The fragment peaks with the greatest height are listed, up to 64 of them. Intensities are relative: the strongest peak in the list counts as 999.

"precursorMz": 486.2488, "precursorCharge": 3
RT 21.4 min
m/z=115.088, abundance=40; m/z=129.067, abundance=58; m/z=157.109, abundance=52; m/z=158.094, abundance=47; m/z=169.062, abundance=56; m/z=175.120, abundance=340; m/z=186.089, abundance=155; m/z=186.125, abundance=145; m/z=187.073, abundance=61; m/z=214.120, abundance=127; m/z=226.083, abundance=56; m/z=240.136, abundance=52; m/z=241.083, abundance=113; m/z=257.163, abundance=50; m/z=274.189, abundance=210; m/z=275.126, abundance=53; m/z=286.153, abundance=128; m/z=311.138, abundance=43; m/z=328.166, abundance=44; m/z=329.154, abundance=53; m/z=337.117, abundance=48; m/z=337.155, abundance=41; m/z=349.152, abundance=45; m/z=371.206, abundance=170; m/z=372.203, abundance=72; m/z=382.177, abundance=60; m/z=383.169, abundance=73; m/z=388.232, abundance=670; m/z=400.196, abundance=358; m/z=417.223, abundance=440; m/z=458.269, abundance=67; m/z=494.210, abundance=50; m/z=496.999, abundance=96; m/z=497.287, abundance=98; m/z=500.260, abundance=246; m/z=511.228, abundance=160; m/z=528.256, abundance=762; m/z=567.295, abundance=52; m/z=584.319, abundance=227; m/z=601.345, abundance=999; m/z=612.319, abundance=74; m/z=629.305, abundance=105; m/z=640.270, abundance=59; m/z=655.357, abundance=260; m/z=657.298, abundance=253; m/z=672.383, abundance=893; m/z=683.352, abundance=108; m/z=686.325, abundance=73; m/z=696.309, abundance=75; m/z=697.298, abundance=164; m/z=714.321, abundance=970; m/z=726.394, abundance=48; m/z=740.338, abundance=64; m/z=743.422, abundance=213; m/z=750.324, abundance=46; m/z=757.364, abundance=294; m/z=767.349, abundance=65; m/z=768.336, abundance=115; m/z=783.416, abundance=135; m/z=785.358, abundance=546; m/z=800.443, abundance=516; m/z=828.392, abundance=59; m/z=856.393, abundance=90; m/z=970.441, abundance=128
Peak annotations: 175.120 is y1 +R; 274.189 is y2 +V; 388.232 is y3 +N; 601.345 is y5 +NV; 672.383 is y6 +A; 743.422 is y7 +A; 800.443 is y8 +G; 286.153 is b2 +RE; 400.196 is b3 +N; 528.256 is b4 +Q; 657.298 is b5 +E; 329.154 is b5^2+; 714.321 is b6 +G; 785.358 is b7 +A; 856.393 is b8 +A; 970.441 is b9 +N; 157.109 is y1-H2O; 158.094 is y1-NH3; 257.163 is y2-NH3; 371.206 is y3-NH3; 584.319 is y5-NH3; 655.357 is y6-NH3; 726.394 is y7-NH3; 783.416 is y8-NH3; 383.169 is b3-NH3; 511.228 is b4-NH3; 640.270 is b5-NH3; 696.309 is b6-H2O; 697.298 is b6-NH3; 349.152 is b6-NH3^2+; 767.349 is b7-H2O; 768.336 is b7-NH3; 372.203 is a3; 500.260 is a4; 629.305 is a5; 686.325 is a6; 757.364 is a7; 129.067 is int(GA); 169.062 is int(EG-H2O); 186.089 is int(AN); 186.125 is int(NV-CO); 187.073 is int(EG); 214.120 is int(NV); 328.166 is int(NVN)
Matches:
  RENQEGAANVNVR (confidence 99%)
Modified residues: none; Formula: C57H97N23O22; Calculated monoisotopic mass: 1455.7179 Da; Cleavages seen: 11 of 12; Source protein: Spartin (SPART, Q8N0X7); Protein positions: 636-648

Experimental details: Organism of origin: Homo sapiens. Dissociation method: HCD.